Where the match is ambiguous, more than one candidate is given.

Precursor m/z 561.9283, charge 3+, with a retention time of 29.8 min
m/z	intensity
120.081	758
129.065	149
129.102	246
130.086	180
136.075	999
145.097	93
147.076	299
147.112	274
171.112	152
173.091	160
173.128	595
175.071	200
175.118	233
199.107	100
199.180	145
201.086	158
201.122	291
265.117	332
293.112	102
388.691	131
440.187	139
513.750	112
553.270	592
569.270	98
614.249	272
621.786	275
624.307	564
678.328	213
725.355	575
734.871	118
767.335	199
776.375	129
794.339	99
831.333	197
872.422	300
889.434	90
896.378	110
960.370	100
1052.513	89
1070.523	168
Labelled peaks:
- 175.118: y1 +R
- 553.270: y4 +SQY
- 624.307: y5 +A
- 725.355: y6 +T
- 872.422: y7 +F
- 1070.523: y9 +PT
- 175.071: b2 +SS
- 614.249: b6
- 1052.513: y9-18
- 794.339: b8-18
- 147.076: a2
- 145.097: internal TA-28
- 171.112: internal PT-28
- 173.091: internal TA
- 199.107: internal PT
- 440.187: internal SSHQ
- 120.081: imm(F)
- 136.075: imm(Y)
Ranked matches:
#1 SSSSHQPTFTASQYR, probability 0.99
Elemental formula: C71H106N22O26
Theoretical neutral mass: 1682.7649 Da
Precursor error: -1.1 ppm
Protein match: Ubiquitin protein ligase E3 component n-recognin 4 (UBR4, A0A671TLH6)
Protein positions: 3788-3802
Residues whose order the peaks leave open: S3-Q6, P7-T8, S12-Y14

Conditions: Material from Sparus aurata was analysed. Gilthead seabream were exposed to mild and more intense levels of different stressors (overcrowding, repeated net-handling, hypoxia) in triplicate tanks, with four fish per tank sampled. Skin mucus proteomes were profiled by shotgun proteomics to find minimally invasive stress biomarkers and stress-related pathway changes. Sample conditions: material: skin mucus; treatment: hypoxia. The peptides come from proteins digested with trypsin. For these measurements the instrument was Q Exactive.